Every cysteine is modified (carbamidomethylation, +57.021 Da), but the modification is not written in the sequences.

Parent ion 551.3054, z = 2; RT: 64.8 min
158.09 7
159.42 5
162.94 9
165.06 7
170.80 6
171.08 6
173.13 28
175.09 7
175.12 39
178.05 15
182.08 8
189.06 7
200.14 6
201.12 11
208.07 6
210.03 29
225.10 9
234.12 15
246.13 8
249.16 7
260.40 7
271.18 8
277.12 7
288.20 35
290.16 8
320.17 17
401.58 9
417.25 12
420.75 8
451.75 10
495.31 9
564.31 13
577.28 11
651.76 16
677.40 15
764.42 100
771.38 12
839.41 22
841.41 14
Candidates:
1. SLHSLFELR (prob. 0.99)
Elemental formula: C50H80N14O14 | Theoretical neutral mass: 1100.5978 Da | Precursor error: -1.4 ppm | Cleavages seen: 7 of 8 | Residues the ladder does not order: S1-L2
Peak labels: 175.12 [y1] | 288.20 [y2] | 417.25 [y3] | 564.31 [y4] | 677.40 [y5] | 764.42 [y6] | 201.12 [b2] | 158.09 [y1-NH3] | 271.18 [y2-NH3] | 320.17 [b3-H2O] | 173.13 [a2] | 225.10 [internal HS] | 277.12 [internal FE]

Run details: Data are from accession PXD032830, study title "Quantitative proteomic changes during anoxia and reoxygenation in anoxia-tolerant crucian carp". The sample: organism: Carassius carassius. Digestion protease: trypsin. Run on Q Exactive.